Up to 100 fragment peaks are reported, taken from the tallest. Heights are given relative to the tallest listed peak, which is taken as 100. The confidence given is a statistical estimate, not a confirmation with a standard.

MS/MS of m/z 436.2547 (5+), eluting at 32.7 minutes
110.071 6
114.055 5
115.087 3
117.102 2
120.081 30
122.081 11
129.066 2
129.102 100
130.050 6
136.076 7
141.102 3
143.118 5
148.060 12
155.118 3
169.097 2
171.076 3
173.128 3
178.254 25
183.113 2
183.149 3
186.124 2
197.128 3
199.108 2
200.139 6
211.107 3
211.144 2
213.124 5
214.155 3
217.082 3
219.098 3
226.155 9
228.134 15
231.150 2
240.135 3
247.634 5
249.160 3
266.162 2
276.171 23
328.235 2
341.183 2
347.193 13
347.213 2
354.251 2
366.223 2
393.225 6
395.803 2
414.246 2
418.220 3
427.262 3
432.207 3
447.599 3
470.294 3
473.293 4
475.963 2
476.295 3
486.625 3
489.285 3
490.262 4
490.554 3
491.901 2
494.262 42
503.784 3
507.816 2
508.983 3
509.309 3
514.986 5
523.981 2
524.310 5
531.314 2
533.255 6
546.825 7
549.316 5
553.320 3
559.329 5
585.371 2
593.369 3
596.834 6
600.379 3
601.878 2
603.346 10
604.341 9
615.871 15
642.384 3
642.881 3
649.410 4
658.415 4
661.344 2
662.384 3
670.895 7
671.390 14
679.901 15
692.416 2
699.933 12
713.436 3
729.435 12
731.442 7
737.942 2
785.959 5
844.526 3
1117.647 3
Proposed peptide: [Acetyl]-AVQISKKRKFVADGIFKAE (confidence 99%)
Theoretical neutral mass: 2176.2368 Da | Explained intensity: 23% | Cleavages seen: 9 of 18 | Protein: Small ribosomal subunit protein uS3 (RPS3, P23396) | Neutral mass: 2176.237 Da
Annotated peaks:
114.055	b1
120.081	imm. F
130.050	y1-H2O
148.060	y1
213.124	b2
219.098	y2
247.634	y4^2+
341.183	b3
347.193	y3
494.262	y4
524.310	b14^3+
699.933	b12^2+
785.959	b14^2+

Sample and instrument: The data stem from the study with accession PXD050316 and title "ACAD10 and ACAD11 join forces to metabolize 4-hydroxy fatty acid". Sample from Homo sapiens. HA/SBP-tagged ACAD10 affinity-purified from HepG2 lysate with anti-HA or streptavidin beads; S-Trap digestion with trypsin/LysC; nano-LC reversed-phase C18 gradient; Orbitrap Fusion Lumos DDA with HCD, Orbitrap MS1/MS2; Proteome Discoverer Sequest search. Sample conditions: material: cell lysate affinity pull-down; extract: anti-HA pull-down. Fragmentation: HCD; instrument: Orbitrap Fusion Lumos.